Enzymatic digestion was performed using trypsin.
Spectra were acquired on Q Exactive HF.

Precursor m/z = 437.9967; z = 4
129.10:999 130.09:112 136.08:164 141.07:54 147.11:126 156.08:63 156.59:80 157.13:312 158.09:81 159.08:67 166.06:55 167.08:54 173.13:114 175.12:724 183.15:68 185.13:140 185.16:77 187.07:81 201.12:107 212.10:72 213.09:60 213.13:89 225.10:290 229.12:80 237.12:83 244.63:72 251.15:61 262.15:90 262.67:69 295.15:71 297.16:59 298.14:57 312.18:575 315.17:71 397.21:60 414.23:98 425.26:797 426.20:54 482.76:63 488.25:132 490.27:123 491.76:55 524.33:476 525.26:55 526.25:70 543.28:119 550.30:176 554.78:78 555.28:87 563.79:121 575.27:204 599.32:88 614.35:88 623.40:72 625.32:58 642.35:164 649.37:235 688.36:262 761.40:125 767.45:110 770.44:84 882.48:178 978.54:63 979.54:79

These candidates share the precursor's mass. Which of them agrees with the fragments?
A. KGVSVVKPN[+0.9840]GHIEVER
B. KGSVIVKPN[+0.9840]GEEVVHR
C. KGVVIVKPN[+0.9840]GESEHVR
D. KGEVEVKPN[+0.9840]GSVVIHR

KGEVEVKPN[+0.9840]GSVVIHR, option D. Matches (b and y ions) = 2 for A, 3 for B, 1 for C and 19 for D.

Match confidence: firm, 99%
Peaks accounted for: y1 at 175.12, y2 at 312.18, y2(2+) at 156.59, y3 at 425.26, y3(2+) at 213.13, y4 at 524.33, y4(2+) at 262.67, y5 at 623.40, y7 at 767.45, y8 at 882.48, y9 at 979.54, y9(2+) at 490.27, b3 at 315.17, b4 at 414.23, b5 at 543.28, b6 at 642.35, b7 at 770.44, b9(2+) at 491.76, b11(2+) at 563.79, y1-NH3 at 158.09, y2-NH3 at 295.15, b3-H2O at 297.16, b3-NH3 at 298.14, b4-NH3 at 397.21, b5-H2O at 525.26, b5-NH3 at 526.25, b6-NH3 at 625.32, b9-H2O(2+) at 482.76, b11-H2O(2+) at 554.78, b11-NH3(2+) at 555.28, a6 at 614.35, internal-GE-CO at 159.08, internal-GE at 187.07, internal-EV-CO at 201.12, internal-PN[+0.9840] at 213.09, internal-EV at 229.12, internal-IH at 251.15